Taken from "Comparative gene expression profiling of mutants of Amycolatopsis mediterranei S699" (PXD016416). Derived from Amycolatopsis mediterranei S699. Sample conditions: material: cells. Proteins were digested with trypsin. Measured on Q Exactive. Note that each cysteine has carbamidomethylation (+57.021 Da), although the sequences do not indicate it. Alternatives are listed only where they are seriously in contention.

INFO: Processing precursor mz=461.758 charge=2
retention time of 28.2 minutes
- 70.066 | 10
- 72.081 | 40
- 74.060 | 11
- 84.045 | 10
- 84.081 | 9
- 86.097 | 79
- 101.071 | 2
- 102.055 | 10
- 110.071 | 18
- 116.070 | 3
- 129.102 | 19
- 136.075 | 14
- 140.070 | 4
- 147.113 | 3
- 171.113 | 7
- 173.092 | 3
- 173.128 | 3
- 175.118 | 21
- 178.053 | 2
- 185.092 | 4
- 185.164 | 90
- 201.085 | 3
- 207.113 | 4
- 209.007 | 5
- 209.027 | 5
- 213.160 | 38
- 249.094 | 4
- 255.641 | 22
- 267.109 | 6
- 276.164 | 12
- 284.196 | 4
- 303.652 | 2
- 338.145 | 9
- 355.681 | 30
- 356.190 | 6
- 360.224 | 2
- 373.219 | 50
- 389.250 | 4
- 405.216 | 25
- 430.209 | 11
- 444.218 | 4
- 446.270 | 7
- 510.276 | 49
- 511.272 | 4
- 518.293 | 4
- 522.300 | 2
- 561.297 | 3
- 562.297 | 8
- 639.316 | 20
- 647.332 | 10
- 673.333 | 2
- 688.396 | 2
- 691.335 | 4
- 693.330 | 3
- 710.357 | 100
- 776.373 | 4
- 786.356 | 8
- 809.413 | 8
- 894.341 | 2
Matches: {"LVAEHPTR": 0.99}
Modified residues: none | Chemical formula: C40H67N13O12 | Monoisotopic mass: 921.5032 Da | Taxon: Amycolatopsis mediterranei | Neutral mass: 921.501 Da | Order not shown by the fragments: none
Peak labels: imm. P at 70.066; imm. V at 72.081; imm. T at 74.060; imm. E-H2O at 84.045; imm. L/I at 86.097; imm. E at 102.055; imm. H at 110.071; int. VA at 171.113; int. AE-CO at 173.092; y1 at 175.118; a2 at 185.164; int. AE at 201.085; b2 at 213.160; y4^2 at 255.641; int. EH at 267.109; y2 at 276.164; b3 at 284.196; int. AEH at 338.145; y6^2 at 355.681; y3-NH3 at 356.190; y3 at 373.219; y7^2 at 405.216; y4 at 510.276; y5 at 639.316; y6-NH3 at 693.330; y6 at 710.357; y7 at 809.413